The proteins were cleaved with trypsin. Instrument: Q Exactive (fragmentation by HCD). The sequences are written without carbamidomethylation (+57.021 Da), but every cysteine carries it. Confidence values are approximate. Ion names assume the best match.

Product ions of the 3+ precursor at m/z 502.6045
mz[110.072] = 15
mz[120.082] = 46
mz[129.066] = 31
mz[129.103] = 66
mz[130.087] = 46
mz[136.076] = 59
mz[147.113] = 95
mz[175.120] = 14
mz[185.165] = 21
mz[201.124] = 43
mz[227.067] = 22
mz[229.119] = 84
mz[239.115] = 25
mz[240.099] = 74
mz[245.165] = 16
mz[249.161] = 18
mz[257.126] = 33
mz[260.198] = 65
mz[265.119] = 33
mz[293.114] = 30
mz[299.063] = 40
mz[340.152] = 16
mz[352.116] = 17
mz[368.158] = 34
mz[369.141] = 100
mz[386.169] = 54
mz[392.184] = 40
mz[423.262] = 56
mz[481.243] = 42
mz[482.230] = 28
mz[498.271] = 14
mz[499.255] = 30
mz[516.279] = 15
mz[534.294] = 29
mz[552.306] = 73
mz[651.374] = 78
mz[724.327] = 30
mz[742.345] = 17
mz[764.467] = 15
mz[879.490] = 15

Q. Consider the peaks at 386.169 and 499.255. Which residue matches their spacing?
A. The gap is 113.086, which matches leucine or isoleucine (L/I), residue mass 113.084.

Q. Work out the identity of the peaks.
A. 147.113 [y1]; 260.198 [y2]; 423.262 [y3]; 552.306 [y4]; 651.374 [y5]; 879.490 [y7]; 257.126 [b2]; 386.169 [b3]; 499.255 [b4]; 742.345 [b6]; 129.103 [y1-H2O]; 130.087 [y1-NH3]; 534.294 [y4-H2O]; 239.115 [b2-H2O]; 240.099 [b2-NH3]; 368.158 [b3-H2O]; 369.141 [b3-NH3]; 481.243 [b4-H2O]; 482.230 [b4-NH3]; 724.327 [b6-H2O]; 201.124 [internal DL-CO]; 229.119 [internal DL]; 265.119 [internal EY-CO]; 293.114 [internal EY]; 392.184 [internal VEY]; 136.076 [Imm-Y]

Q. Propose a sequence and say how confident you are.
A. QQELQDLVEYLK (prob. 0.99)

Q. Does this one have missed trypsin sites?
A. None.